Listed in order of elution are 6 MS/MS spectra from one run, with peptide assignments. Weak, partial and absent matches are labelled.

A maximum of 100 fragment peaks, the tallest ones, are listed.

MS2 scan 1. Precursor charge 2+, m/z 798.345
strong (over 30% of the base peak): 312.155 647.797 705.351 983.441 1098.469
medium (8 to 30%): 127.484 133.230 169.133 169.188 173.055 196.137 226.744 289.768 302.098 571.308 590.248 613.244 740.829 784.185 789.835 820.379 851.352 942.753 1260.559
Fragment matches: 705.351 y(6); 820.379 y(7); 983.441 y(8); 1098.469 y(9); 647.797 y(11) 2+; 740.829 y(13) 2+; 173.055 b(2); 302.098 b(3); 613.244 b(6); 789.835 p-NH3 2+; 312.155 int. PVD; 590.248 int. PVDYD
Top candidate: N[+0.9840]GEPVDYDGERSEK (prob. 0.99)
From protein: Protein disulfide-isomerase A4 (PDIA4, A0A671WKI0); Location: 140-153; Order not shown by the fragments: P4-V5, G9-K14

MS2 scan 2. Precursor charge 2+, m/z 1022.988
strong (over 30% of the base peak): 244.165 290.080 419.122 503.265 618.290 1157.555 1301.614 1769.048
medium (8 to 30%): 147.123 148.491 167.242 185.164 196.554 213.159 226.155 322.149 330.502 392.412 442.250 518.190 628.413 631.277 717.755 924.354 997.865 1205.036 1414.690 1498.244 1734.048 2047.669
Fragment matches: 244.165 y(2); 503.265 y(4); 618.290 y(5); 1157.555 y(11); 1301.614 y(13); 1414.690 y(14); 213.159 b(2); 631.277 b(5); 226.155 y(2)-H2O; 185.164 a(2); 290.080 int. C[+57.0215]E; 419.122 int. C[+57.0215]EE; 518.190 int. VC[+57.0215]EE
Top candidate: IVC[+57.0215]EELGSPANSAVN[+0.9840]C[+57.0215]VPK (prob. 0.90)
Order not shown by the fragments: I1-V2, C3-E5, G7-S8, P9-V14, C16-V17, P18-K19

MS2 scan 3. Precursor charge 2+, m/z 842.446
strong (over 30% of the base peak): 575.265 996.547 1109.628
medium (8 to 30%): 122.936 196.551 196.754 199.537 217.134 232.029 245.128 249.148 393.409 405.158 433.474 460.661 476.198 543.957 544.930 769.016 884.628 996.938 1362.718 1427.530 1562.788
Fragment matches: 996.547 y(8); 1109.628 y(9); 245.128 b(2); 405.158 b(3); 476.198 b(4); 575.265 b(5); 1362.718 b(12)-H2O; 217.134 a(2)
Top candidate: PFC[+57.0215]AVLPEIQKPER (prob. 0.90)
From protein: Protein transport protein SEC61 subunit alpha (SEC61A1, A0A671W4K6); Location: 11-24; Order not shown by the fragments: P1-F2, P7-R14

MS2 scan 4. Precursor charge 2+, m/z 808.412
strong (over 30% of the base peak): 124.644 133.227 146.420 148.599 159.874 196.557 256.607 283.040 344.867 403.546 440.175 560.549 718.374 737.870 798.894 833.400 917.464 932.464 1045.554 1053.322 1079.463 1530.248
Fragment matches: 718.374 y(7); 833.400 y(8); 932.464 y(9); 1045.554 y(10); 440.175 b(5)-H2O
Top candidate: DPTSGILVN[+0.9840]GQTIGDK (prob. 0.90)
From protein: Inter-alpha-trypsin inhibitor heavy chain H3 (ITIH3, A0A671VC43); Location: 685-700; Order not shown by the fragments: D1-I6, G10-K16

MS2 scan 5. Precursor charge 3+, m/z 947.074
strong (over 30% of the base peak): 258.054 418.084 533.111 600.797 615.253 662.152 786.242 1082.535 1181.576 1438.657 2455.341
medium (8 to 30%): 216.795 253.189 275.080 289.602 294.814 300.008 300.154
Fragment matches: 1082.535 y(9); 258.054 b(3); 418.084 b(4); 533.111 b(5); 662.152 b(6); 275.080 int. GGC[+57.0215]
Top candidate: C[+39.9949]GGC[+57.0215]DELIFSNEYTQAEGQNWHLK (prob. 0.40)

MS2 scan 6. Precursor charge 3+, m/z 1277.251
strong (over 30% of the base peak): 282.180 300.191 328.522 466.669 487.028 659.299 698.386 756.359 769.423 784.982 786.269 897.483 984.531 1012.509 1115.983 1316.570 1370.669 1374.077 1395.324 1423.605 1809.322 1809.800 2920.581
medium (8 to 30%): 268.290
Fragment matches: 698.386 y(5); 769.423 y(6); 897.483 y(7); 1012.509 y(8); 1370.669 y(12); 1316.570 y(23) 2+; 1374.077 y(24) 2+; 1423.605 y(25) 2+; 300.191 b(3); 984.531 b(9); 282.180 b(3)-H2O
Top candidate: LVSLSEQNLVDC[+57.0215]SRPEGNEGC[+57.0215]N[+0.9840]GGLMDQAFQYIK (prob. 0.75); else LVSLSEQNLVDC[+57.0215]SRPEGN[+0.9840]EGC[+57.0215]NGGLMDQAFQYIK (prob. 0.10)
These differ only in where the modification sits.

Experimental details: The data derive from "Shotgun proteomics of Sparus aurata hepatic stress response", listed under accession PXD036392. The sample derives from Sparus aurata. The sample: material: liver; trial: net handling; time: 45 days. The proteins had been digested by trypsin. The instrument used was Q Exactive.